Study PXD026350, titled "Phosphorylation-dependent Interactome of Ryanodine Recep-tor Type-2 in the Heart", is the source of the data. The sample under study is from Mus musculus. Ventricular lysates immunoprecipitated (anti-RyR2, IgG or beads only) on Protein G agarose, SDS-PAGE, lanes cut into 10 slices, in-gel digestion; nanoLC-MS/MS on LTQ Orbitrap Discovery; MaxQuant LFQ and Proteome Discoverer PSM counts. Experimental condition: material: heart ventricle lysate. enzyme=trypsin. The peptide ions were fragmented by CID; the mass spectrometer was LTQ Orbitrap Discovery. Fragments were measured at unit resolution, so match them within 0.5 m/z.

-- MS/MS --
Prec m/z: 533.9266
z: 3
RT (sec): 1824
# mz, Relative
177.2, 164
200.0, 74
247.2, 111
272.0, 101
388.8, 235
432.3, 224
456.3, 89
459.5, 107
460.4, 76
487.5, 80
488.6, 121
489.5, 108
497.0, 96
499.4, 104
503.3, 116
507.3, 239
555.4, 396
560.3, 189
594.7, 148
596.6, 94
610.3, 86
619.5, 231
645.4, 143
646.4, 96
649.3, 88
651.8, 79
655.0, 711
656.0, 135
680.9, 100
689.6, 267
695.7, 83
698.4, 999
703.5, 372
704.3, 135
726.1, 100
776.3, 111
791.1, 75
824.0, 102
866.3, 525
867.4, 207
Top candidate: (+57.02)-FSAKFGESEKC(+57.02)PR (0.85) / anything else (0.15)
PTMs: carbamidomethylation on the N-terminus and carbamidomethylation on C11
Calculated mass: 1598.7511 Da
Backbone bonds with an ion: 9 of 12
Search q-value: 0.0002
From protein: Cysteine and glycine-rich protein 3 (Csrp3, P50462)
Position in protein: 110-122
Taxon: Mus musculus
Residues the ladder does not order: F5-E7, P12-R13
Peaks accounted for: 177.2: a1+, 272.0: y2+, 388.8: y6++, 432.3: y3+, 456.3: b8++, 555.4: y9++, 560.3: y4+, 610.3: y10-H2O++ or a5+, 619.5: y10++, 655.0: y11++, 698.4: y12++, 776.3: y6+